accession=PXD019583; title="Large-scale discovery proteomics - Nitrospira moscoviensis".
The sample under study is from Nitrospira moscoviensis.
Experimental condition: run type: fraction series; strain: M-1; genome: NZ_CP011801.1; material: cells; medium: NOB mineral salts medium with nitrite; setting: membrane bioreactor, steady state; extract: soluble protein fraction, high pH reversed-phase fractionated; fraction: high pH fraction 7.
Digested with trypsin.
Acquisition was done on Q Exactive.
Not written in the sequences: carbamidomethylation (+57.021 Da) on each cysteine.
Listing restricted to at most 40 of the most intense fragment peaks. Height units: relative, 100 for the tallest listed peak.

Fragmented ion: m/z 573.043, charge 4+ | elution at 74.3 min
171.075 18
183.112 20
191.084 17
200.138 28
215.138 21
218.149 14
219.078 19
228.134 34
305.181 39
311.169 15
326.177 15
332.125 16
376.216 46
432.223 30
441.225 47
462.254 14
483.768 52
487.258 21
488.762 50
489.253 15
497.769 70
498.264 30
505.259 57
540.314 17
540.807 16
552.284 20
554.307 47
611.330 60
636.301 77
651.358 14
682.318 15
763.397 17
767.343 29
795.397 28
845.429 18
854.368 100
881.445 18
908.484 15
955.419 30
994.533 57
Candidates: {"AKGASHVETLINLTSMMEASAK": 0.99}
Calculated monoisotopic mass: 2288.1505 Da; Share of listed intensity explained: 81%; Backbone bonds with an ion: 15 of 21; Protein: Lipoprotein (NITMOv2_4118, A0A0K2GHS3); Residues: 35-56; Order not fixed by the main ion series: A1-K2, G3-H6, E8-T9, A21-K22
Annotation:
m/z 854.37: y8
m/z 636.30: y6
m/z 497.77: b10^2+
m/z 611.33: b12^2+
m/z 505.26: y5
m/z 994.53: b10
m/z 488.76: b10-H2O^2+
m/z 554.31: b11^2+
m/z 441.23: b9^2+
m/z 376.22: y4
m/z 305.18: y3
m/z 228.13: internal IN
m/z 432.22: b9-H2O^2+
m/z 955.42: y9
m/z 767.34: y7
m/z 200.14: b2
m/z 487.26: y5-H2O
m/z 215.14: internal TL
m/z 183.11: b2-NH3
m/z 552.28: b6
m/z 219.08: internal SM
m/z 881.45: b9
m/z 191.08: internal SM-CO
m/z 332.13: internal MEA
m/z 311.17: b4-NH3
m/z 489.25: b10-NH3^2+
m/z 326.18: b7^2+
m/z 218.15: y2
m/z 651.36: b7